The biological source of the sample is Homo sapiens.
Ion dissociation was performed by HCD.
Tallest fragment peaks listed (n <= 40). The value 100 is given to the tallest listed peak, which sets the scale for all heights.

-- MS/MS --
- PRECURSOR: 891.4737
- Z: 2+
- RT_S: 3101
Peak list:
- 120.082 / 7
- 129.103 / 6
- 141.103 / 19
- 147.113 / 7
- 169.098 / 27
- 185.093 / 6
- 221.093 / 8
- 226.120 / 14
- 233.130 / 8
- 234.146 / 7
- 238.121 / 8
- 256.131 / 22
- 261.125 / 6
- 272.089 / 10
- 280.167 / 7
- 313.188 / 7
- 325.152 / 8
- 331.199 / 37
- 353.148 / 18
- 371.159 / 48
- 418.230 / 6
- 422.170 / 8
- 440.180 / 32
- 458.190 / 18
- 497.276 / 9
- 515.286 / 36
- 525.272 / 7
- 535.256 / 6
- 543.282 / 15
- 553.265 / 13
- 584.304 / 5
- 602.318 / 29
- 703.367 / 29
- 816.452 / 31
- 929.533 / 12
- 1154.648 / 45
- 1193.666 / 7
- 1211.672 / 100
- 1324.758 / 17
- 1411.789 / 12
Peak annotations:
- 129.103: y(1)-H2O
- 141.103: a(2)
- 147.113: y(1)
- 169.098: b(2)
- 185.093: internal SP
- 226.120: internal PQ
- 234.146: y(2)
- 238.121: b(3)-H2O
- 256.131: b(3)
- 313.188: y(3)-H2O
- 331.199: y(3)
- 353.148: b(4)-H2O
- 371.159: b(4)
- 418.230: y(4)
- 440.180: b(5)-H2O
- 458.190: b(5)
- 497.276: y(5)-H2O
- 515.286: y(5)
- 553.265: b(6)-H2O
- 584.304: y(6)-H2O
- 602.318: y(6)
- 703.367: y(7)
- 816.452: y(8)
- 929.533: y(9)
- 1154.648: y(11)
- 1193.666: y(12)-H2O
- 1211.672: y(12)
- 1324.758: y(13)
- 1411.789: y(14)
Best candidate: PASDSIGPQILTSPSPSK 99%
Calculated monoisotopic mass: 1780.9207 Da
Matched intensity: 87%
Source protein: Serine/threonine-protein kinase B-raf (BRAF, P15056)
Position in protein: 321-338
Species: Homo sapiens
Precursor neutral mass: 1780.933 Da
Residues the ladder does not order: P1-A2, P8-Q9